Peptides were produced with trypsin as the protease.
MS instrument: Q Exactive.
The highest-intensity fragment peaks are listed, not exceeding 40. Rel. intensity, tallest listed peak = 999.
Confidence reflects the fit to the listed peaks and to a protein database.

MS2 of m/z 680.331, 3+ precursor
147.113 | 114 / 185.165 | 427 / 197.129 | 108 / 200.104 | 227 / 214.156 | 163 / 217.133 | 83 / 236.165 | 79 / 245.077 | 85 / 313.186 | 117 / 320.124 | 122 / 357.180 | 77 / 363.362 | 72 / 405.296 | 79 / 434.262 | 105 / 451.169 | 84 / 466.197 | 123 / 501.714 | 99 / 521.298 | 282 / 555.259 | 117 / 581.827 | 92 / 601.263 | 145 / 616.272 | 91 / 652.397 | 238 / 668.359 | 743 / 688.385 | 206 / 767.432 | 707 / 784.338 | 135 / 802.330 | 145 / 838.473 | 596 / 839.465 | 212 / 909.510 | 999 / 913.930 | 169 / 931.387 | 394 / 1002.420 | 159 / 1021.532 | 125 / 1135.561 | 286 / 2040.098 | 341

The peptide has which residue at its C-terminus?
That is lysine (K).

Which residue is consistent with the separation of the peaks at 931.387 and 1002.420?
The interval measures 71.033 and matches alanine (A), residue mass 71.037.

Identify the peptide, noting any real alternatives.
* QIAQMDDEAQAAVFSSTVK 99%

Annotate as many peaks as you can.
y1 at 147.113, internal AQ at 200.104, a2 at 214.156, internal DE at 245.077, b3 at 313.186, y4 at 434.262, y5 at 521.298, b5-NH3 at 555.259, y6 at 668.359, y7 at 767.432, b7-H2O at 784.338, b7 at 802.330, y8 at 838.473, y9 at 909.510, b8 at 931.387, b9 at 1002.420

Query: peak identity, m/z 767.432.
It is y7 at m/z 767.432: the last 7 residues (VFSSTVK), charge 1+.